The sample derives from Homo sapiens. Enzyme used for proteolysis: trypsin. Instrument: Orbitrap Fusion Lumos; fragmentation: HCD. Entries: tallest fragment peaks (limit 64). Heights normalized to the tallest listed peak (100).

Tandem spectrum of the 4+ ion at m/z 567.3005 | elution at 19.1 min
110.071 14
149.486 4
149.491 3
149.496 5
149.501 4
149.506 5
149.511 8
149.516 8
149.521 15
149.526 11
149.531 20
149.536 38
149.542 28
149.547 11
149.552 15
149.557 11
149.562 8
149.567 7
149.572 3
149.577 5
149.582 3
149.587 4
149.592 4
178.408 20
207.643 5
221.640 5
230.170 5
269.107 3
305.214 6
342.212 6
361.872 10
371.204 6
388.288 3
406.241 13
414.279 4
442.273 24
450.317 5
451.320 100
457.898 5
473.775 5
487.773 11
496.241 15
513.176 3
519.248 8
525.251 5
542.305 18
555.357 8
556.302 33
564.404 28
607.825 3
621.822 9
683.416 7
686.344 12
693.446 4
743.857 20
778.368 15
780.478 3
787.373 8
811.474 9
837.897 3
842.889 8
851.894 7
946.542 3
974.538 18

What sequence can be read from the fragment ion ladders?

Precursor neutral mass is 2265.173 Da (m/z 567.3005, charge state 4+).

y ladder as read from the C-terminus, with water plus a proton (19.018) as the base:
y1 451.320: +432.302 = K(+304.21)
y2 564.404: +113.084 = L/I
y3 693.446: +129.042 = E
y4 780.478: +87.032 = S
Going from the last y ion to the whole peptide (MH+): 1485.70 = an unread stretch

b series | from N-terminus | start H+ (1.007):
b1 442.273: +441.266 = H with the terminal +304.21
b2 555.357: +113.084 = L/I
b3 683.416: +128.059 = Q
b4 811.474: +128.058 = Q
b5 974.538: +163.064 = Y

Joining the ladders at b 974.538 and y 780.478: 512.17 = an unread stretch

Partial sequence: [TMTpro]-HLQQY{512.17}SELK[TMTpro]. Leu and Ile weigh the same, so both are written L.

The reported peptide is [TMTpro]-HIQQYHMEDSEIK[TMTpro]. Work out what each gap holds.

HMED accounts for the 512.17 gap (calc. 512.169).
Whole peptide: calculated 2265.171 Da, measured 2265.173.

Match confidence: confident, 99%
Identified fragments:
  110.071 Imm-H
  221.640 b1^2+
  269.107 internal-HM
  305.214 tag ion
  342.212 b3^2+
  371.204 b6^3+
  406.241 b4^2+
  414.279 a1
  442.273 b1
  451.320 y1
  457.898 b8^3+
  487.773 b5^2+
  496.241 b9^3+
  513.176 internal-HMED
  525.251 b10^3+
  555.357 b2
  556.302 b6^2+
  564.404 y2
  621.822 b7^2+
  683.416 b3
  686.344 b8^2+
  693.446 y3
  743.857 b9^2+
  778.368 b10-H2O^2+
  780.478 y4
  787.373 b10^2+
  811.474 b4
  842.889 b11-H2O^2+
  851.894 b11^2+
  946.542 a5
  974.538 b5